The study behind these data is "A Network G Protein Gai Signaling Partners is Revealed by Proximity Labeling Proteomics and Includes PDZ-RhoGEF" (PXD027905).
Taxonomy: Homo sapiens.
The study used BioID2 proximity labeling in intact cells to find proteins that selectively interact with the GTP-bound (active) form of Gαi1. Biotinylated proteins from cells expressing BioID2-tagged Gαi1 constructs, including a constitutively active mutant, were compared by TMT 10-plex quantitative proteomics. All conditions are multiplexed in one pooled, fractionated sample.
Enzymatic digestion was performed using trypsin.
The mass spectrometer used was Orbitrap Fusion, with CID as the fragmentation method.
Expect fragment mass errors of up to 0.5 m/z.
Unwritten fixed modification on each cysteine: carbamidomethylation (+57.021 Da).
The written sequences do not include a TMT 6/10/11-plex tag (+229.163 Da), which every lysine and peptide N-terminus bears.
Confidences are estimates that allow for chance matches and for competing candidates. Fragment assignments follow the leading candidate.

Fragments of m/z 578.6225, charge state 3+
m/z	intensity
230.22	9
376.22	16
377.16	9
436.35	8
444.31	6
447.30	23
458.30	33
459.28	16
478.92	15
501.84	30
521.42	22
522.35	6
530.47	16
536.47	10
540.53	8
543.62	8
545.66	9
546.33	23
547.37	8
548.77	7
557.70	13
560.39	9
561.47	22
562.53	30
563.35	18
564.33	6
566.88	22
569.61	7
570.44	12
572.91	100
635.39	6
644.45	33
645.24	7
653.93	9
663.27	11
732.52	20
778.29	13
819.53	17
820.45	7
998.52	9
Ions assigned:
y1: 376.22
y3: 562.53
y5: 732.52
y6: 819.53
y7²⁺: 478.92
y8²⁺: 536.47
b4: 663.27
b5: 778.29
b6²⁺: 458.30
b7²⁺: 501.84
b8²⁺: 530.47
b8-H2O²⁺: 521.42
y2 or b2: 447.30
y10²⁺ or b10²⁺: 644.45
parent-H2O³⁺: 572.91
y6+i: 820.45
Ranked matches:
* GCSEDHSGLDAK (prob. 99%)
Matched intensity: 61%
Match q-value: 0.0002
Species: Homo sapiens
Precursor neutral mass: 1732.846 Da
Order not shown by the fragments: G1-E4, D10-A11